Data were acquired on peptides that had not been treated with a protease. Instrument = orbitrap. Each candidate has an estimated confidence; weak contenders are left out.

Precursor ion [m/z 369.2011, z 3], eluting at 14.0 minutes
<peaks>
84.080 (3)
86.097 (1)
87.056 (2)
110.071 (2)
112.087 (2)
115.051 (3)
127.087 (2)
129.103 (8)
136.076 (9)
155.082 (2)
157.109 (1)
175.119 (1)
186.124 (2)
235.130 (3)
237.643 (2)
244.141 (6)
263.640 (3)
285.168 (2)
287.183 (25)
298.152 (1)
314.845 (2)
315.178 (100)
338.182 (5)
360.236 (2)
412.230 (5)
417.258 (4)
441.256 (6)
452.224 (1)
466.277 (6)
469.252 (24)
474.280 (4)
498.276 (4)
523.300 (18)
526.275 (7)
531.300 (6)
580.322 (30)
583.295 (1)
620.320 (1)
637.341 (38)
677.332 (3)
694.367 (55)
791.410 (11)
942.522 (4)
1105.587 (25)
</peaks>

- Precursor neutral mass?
  Neutral mass: 1104.581 Da; formula: (m/z − 1.00728) × 3.

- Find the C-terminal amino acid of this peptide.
  Tyrosine, written Y.

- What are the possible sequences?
  RSAPGGGGKRY
Estimated confidence: secure, 99%
Could also be: nothing close

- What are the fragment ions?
  84.08 [imm. K-NH3] | 87.06 [internal-GG-CO] | 112.09 [imm. R-NH3] | 115.05 [internal-GG] | 127.09 [internal-PG-CO] | 136.08 [imm. Y] | 155.08 [internal-PG] | 186.12 [internal-GK] | 235.13 [b5^2] | 244.14 [b2] | 263.64 [b6^2] | 287.18 [a3] | 298.15 [b3-NH3] | 315.18 [b3] | 338.18 [y2] | 412.23 [b4] | 441.26 [a5] | 452.22 [b5-NH3] | 466.28 [y3] | 469.25 [b5] | 498.28 [a6] | 523.30 [y4] | 526.28 [b6] | 580.32 [y5] | 583.30 [b7] | 620.32 [y6-NH3] | 637.34 [y6] | 677.33 [y7-NH3] | 694.37 [y7] | 791.41 [y8] | 1105.59 [parent]

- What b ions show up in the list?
  b2, b3, b4, b5, b6 and b7.

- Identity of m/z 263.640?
  The peak at m/z 263.640 is the ion b6^2, which here means the first 6 residues (RSAPGG), charge 2+.

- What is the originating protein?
  LIM and SH3 domain protein 1 (LASP1, Q14847), residues 197 to 207.

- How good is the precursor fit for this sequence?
  That is an error of +2.4 ppm, since the calculated m/z is 369.2002.